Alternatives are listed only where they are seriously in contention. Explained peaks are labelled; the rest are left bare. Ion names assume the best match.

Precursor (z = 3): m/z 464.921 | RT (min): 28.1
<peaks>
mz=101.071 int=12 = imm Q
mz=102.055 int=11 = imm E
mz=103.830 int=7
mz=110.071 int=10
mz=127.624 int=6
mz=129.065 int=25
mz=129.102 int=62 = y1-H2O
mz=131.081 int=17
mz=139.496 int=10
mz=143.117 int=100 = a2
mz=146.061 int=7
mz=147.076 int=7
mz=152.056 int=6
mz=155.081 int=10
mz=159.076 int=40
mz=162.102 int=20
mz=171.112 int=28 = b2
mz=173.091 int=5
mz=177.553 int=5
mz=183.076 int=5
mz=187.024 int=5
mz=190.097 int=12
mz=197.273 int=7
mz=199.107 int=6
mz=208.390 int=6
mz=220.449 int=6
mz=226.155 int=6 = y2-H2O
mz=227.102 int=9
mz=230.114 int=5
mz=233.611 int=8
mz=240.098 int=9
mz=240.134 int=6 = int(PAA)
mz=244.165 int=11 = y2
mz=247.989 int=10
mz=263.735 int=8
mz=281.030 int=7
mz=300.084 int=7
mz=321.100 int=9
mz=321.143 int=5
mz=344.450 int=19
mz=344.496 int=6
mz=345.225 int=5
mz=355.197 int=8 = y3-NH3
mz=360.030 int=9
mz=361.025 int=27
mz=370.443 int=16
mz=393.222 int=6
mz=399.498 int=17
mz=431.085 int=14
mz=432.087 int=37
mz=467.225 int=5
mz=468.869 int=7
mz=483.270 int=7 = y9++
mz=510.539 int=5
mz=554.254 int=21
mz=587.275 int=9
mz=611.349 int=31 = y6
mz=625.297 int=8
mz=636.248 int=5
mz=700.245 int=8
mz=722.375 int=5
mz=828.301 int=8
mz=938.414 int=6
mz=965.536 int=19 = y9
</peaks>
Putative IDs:
1) AVEQPEKPAAQPK, more likely than not, 65%
2) something unlisted, less likely, 35%

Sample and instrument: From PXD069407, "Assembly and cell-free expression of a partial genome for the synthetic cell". The sample: material: cell-free expression reaction (PURE system); time: 16 h at 37 °C; extract: tryptic digest. The peptides result from digestion with trypsin. Acquired on Q Exactive.